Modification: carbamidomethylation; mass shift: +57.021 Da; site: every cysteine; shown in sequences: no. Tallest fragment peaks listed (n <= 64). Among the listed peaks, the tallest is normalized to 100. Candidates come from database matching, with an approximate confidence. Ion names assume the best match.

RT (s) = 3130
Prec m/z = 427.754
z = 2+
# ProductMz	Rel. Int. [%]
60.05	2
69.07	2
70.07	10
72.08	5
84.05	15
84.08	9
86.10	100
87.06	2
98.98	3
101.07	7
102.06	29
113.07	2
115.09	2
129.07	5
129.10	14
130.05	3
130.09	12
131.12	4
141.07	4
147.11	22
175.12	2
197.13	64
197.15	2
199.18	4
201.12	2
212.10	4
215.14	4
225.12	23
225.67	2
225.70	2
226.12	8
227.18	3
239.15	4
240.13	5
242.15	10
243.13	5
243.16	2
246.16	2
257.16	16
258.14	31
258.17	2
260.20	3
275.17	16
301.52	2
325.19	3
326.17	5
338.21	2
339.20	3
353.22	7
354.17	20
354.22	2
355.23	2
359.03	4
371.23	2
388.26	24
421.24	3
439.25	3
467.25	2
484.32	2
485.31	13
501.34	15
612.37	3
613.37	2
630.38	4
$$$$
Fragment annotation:
| m/z | ion |
|---|---|
| 147.11 | y1 |
| 275.17 | y2 |
| 388.26 | y3 |
| 501.34 | y4 |
| 630.38 | y5 |
| 225.12 | b2 |
| 354.17 | b3 |
| 467.25 | b4 |
| 129.10 | y1-H2O |
| 130.09 | y1-NH3 |
| 257.16 | y2-H2O |
| 258.14 | y2-NH3 |
| 371.23 | y3-NH3 |
| 484.32 | y4-NH3 |
| 612.37 | y5-H2O |
| 84.05 | a1 |
| 197.13 | a2 |
| 326.17 | a3 |
| 439.25 | a4 |
| 199.18 | internal-LL-CO |
| 215.14 | internal-LE-CO |
| 227.18 | internal-LL |
| 242.15 | internal-LQ |
| 243.13 | internal-LE |
| 355.23 | internal-LLQ |
| 84.08 | immonium K-NH3 |
| 86.10 | immonium L/I |
| 101.07 | immonium Q |
| 102.06 | immonium E |
ID: [Gln->pyro-Glu]-QLELLQK (prob. 0.99)
Modifications: cyclisation to pyroglutamate on the N-terminus
Monoisotopic mass: 853.4909 Da
Share of listed intensity explained: 79%
Backbone bonds with an ion: 5 of 6
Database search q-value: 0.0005
Organism: Streptomyces peucetius

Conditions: Sample origin: Streptomyces peucetius subsp. caesius. Enzymatic digestion was performed using trypsin. MS/MS on Q Exactive HF, fragmentation by HCD.